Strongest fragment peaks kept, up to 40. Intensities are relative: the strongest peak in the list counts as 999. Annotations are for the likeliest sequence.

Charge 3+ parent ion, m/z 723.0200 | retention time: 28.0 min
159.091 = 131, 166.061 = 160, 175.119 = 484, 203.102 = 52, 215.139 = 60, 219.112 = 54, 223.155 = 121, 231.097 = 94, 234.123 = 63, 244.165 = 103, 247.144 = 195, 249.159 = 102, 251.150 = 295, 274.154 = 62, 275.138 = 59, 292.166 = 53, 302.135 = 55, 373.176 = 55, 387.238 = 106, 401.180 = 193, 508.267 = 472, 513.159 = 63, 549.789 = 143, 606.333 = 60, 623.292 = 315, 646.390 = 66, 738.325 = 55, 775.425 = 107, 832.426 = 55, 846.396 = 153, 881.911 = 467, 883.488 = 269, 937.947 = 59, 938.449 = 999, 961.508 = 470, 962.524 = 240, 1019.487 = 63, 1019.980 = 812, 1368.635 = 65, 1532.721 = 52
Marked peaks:
- 175.119: y1
- 508.267: y3
- 623.292: y4
- 738.325: y5
- 938.449: y7
- 846.396: y14++
- 881.911: y15++
- 1019.980: y17++
- 292.166: b2
- 274.154: b2-H2O
- 275.138: b2-NH3
- 387.238: b3-H2O
- 203.102: int. ET-CO
- 231.097: int. ET
- 401.180: int. RDE
- 159.091: immonium W
Putative peptide: KYIAAQGPRDETVDDFWR
Certainty: probable
Calculated monoisotopic mass: 2166.0494 Da
Error: -5.2 ppm
Explained intensity: 60%
Bonds covered: 9 of 17
Organism: Homo sapiens
Order taken from the database: A5-E11, T12-V13, F16-W17

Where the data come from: The sample derives from Homo sapiens. Experimental condition: material: lung tissue; clinical group: lung squamous cell carcinoma tumor; method: label-free LC-MS/MS, Q Exactive, basic reversed-phase fractionation; fraction: bRPLC fraction 02. Protein digestion was performed with trypsin. Precursor fragmentation: HCD.